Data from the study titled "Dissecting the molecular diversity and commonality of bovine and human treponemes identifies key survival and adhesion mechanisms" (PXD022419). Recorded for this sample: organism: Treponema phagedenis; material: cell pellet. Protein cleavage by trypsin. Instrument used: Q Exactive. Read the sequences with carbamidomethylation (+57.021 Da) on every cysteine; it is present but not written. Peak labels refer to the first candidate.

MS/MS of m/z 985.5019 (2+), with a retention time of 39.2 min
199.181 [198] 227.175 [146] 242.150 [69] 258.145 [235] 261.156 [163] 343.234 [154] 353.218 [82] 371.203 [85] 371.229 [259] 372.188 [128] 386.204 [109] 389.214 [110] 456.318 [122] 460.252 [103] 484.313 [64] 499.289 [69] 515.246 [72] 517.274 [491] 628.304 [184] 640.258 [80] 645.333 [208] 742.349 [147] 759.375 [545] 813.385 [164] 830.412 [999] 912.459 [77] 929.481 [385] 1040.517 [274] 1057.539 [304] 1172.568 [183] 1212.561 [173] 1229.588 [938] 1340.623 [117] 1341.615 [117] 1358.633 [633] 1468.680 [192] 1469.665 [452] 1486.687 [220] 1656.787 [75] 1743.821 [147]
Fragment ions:
261.156 y_2 +NK
389.214 y_3 +Q
460.252 y_4 +A
517.274 y_5 +G
645.333 y_6 +Q
759.375 y_7 +N
830.412 y_8 +A
929.481 y_9 +V
1057.539 y_10 +Q
1172.568 y_11 +D
1229.588 y_12 +G
1358.633 y_13 +E
1486.687 y_14 +Q
1656.787 y_16 +GL
1743.821 y_17 +S
227.175 b_2 +IL
371.229 b_4 +SG
484.313 b_5 +L
371.203 y_3-H2O
372.188 y_3-NH3
628.304 y_6-NH3
742.349 y_7-NH3
813.385 y_8-NH3
912.459 y_9-NH3
1040.517 y_10-NH3
1212.561 y_12-NH3
1340.623 y_13-H2O
1341.615 y_13-NH3
1468.680 y_14-H2O
1469.665 y_14-NH3
353.218 b_4-H2O
199.181 a_2
343.234 a_4
456.318 a_5
242.150 int LQ
258.145 int LSG
386.204 int SGLQ
Top hit: ILSGLQEGDQVANQGAQNK - 99%
Chemical formula: C81H136N26O31; Theoretical neutral mass: 1968.9865 Da; Mass error: +1.4 ppm; Matched intensity: 98%; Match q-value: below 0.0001; Observed mass: 1968.989 Da; Residues the ladder does not order: N18-K19